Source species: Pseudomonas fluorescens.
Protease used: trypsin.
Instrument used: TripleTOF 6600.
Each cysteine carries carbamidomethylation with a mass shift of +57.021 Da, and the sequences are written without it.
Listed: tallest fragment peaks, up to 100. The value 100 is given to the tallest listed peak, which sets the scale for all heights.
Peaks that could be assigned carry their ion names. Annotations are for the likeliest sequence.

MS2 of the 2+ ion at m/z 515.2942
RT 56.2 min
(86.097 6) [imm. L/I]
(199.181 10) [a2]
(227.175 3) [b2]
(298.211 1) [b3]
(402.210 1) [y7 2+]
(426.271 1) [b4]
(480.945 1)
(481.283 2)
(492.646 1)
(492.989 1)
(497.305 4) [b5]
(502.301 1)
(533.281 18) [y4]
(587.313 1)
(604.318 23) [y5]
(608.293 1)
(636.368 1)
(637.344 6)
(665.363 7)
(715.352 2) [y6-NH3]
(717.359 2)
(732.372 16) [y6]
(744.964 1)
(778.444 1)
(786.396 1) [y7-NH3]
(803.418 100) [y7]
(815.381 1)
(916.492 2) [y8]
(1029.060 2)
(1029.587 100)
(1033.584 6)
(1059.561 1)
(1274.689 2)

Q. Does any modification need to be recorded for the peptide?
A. No, nothing to report.

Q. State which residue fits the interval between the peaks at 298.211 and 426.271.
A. A residue mass of 128.059, that of glutamine (Q), matches the observed gap of 128.060.

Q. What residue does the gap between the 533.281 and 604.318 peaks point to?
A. The difference is 71.037, which corresponds to alanine (A), residue mass 71.037.

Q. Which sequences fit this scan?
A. LIAQAPNFR (prob. 99%)

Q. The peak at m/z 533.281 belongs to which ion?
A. m/z 533.281 is labelled y4, which refers to the last 4 residues (PNFR), charge 1+.

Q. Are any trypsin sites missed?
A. No, none.